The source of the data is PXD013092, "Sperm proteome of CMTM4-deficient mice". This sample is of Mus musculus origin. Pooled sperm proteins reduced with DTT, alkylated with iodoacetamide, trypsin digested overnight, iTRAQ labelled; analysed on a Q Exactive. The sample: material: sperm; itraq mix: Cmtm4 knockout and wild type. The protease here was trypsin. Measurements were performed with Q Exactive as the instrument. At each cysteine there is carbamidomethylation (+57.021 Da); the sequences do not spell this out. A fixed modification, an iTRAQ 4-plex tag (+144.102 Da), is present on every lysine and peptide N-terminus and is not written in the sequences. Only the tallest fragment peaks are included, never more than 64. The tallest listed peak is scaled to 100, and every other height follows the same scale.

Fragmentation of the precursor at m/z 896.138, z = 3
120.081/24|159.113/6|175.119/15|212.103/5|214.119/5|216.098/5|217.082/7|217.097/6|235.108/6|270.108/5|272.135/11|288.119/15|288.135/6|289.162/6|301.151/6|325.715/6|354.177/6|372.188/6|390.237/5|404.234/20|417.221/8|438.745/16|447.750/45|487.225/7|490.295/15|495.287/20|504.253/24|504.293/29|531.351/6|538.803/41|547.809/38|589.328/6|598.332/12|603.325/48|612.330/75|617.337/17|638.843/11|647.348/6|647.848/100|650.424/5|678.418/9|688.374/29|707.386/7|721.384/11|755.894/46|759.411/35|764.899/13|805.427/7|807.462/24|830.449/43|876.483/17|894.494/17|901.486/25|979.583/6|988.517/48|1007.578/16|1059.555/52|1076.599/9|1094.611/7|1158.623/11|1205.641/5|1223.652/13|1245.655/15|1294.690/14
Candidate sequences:
#1 KNFESLSEAFSVASAAAALSQNR: near certain
PTMs: only the fixed ones | Calculated mass: 2685.3966 Da | Explained intensity: 93% | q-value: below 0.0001 | Source protein: Dolichyl-diphosphooligosaccharide--protein glycosyltransferase subunit 2 (Rpn2, Q9DBG6) | Residues: 244-266 | Order taken from the database: K1-N2
Interpreted peaks: {"imm. F": 120.081, "y1+": 175.119, "int(AAA)": 214.119, "int(SQ)": 216.098, "int(ES)": 217.082, "int(FS-H2O)": 217.097, "int(FS)": 235.108, "int(SEA-H2O)": 270.108, "y2-NH3+": 272.135, "int(SEA)": 288.119, "y2+": 289.162, "int(ASAA)": 301.151, "b4++": 404.234, "y3+": 417.221, "b5-H2O++": 438.745, "b5++": 447.750, "y4-NH3+": 487.225, "b6-H2O++": 495.287, "y4+": 504.253, "b6++": 504.293, "b2+": 531.351, "b7-H2O++": 538.803, "b7++": 547.809, "b8-H2O++": 603.325, "b8++": 612.330, "y5+": 617.337, "b9-H2O++": 638.843, "b9++": 647.848, "a3+": 650.424, "b3+": 678.418, "y6+": 688.374, "b10++": 721.384, "b11-H2O++": 755.894, "y7+": 759.411, "b11++": 764.899, "b12-H2O++": 805.427, "b4+": 807.462, "y8+": 830.449, "b5-H2O+": 876.483, "b5+": 894.494, "y9+": 901.486, "a6+": 979.583, "y10+": 988.517, "b6+": 1007.578, "y11+": 1059.555, "b7-H2O+": 1076.599, "b7+": 1094.611, "y12+": 1158.623, "b8-H2O+": 1205.641, "b8+": 1223.652, "y13+": 1245.655, "b9+": 1294.690}